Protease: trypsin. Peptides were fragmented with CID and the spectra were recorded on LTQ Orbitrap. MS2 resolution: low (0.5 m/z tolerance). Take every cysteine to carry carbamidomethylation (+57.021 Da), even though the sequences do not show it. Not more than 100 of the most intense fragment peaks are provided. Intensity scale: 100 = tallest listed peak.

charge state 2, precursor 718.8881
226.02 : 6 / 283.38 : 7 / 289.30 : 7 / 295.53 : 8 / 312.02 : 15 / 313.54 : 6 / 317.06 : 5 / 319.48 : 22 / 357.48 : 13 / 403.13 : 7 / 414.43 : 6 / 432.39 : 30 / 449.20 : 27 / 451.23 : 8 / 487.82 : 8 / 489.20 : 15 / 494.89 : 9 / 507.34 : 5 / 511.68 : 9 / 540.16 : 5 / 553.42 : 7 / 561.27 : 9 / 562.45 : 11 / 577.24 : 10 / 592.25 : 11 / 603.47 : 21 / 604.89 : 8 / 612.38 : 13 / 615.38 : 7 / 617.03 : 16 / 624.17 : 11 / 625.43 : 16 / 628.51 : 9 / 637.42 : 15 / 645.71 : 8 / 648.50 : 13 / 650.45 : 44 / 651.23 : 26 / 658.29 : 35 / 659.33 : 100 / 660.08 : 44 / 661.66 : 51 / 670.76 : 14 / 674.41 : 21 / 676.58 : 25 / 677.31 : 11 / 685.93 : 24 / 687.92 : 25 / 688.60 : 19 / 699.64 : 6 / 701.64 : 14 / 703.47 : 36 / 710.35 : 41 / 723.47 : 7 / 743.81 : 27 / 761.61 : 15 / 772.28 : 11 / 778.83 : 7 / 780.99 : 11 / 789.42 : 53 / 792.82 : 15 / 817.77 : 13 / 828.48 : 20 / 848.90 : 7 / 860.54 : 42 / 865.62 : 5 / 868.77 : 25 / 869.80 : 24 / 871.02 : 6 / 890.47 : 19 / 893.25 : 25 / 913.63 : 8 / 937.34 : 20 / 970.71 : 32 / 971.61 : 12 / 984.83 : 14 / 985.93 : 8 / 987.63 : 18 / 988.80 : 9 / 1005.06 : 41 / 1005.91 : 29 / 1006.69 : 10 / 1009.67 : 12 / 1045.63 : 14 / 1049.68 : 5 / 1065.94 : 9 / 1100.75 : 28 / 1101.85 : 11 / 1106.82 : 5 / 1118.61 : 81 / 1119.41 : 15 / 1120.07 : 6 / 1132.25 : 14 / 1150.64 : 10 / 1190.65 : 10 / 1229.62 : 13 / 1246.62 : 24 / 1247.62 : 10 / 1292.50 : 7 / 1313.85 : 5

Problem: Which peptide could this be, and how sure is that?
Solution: DAFDKVLTDLKAT
Reliability: 0.99

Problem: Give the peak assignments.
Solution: y3+ at 319.48, y4+ at 432.39, y6+ at 648.50, y7+ at 761.61, y8+ at 860.54, y12++ at 661.66, b4+ at 449.20, b5+ at 577.24, b7+ at 789.42, b8+ at 890.47, b10+ at 1118.61, b11+ at 1246.62, y4-H2O+ at 414.43, b6-H2O+ at 658.29, b11-NH3+ at 1229.62, b12++ or b6-NH3+ at 659.33, precursor-H2O++ at 710.35, b11+ M+1 at 1247.62

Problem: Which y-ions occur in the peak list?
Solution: y3, y4, y6, y7, y8 and y12.